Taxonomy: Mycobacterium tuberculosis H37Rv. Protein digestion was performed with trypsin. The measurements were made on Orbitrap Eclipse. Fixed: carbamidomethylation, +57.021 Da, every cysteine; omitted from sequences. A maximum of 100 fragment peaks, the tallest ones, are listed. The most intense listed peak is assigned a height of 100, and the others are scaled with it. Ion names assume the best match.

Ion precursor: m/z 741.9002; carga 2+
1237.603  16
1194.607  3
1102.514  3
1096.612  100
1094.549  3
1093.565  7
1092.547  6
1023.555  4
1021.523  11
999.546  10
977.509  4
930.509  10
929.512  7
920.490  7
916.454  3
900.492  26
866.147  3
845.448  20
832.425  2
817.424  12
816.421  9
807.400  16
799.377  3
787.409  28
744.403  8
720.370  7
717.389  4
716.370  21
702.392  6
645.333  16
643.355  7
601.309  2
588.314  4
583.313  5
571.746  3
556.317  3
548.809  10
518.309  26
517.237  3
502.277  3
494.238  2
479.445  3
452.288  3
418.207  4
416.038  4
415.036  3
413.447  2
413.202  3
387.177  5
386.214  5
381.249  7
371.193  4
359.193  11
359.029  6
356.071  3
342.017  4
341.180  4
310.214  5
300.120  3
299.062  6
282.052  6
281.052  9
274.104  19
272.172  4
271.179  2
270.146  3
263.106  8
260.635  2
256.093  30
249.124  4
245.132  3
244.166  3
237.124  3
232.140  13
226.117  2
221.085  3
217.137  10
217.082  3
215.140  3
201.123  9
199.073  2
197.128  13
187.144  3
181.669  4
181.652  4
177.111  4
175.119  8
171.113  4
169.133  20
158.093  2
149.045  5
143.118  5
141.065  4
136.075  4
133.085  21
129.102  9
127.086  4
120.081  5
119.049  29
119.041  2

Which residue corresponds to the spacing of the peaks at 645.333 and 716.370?
The gap equals 71.037 and corresponds to alanine (A), which has a residue mass of 71.037.

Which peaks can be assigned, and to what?
175.119,y1 +R
232.140,y2 +G
418.207,y4 +AD
588.314,y6 +GI
645.333,y7 +G
716.370,y8 +A
787.409,y9 +A
900.492,y10 +I
999.546,y11 +V
1096.612,y12 +P
548.809,y12++
274.104,b3 +GTD
583.313,b6 +IPV
158.093,y1-NH3
141.065,b2-H2O
256.093,b3-H2O
310.214,internal-IPV
381.249,internal-PVIA
452.288,internal-PVIAA

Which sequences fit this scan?
GTDIPVIAAGGIADGR
Estimated confidence: very high
Probable co-eluting peptide: LMSETLSSDPVFR, charge 2, m/z 741.37; its peaks: b2 245.132, y4 518.309, y6 720.370, y7 807.400, y8 920.490, y11 1237.603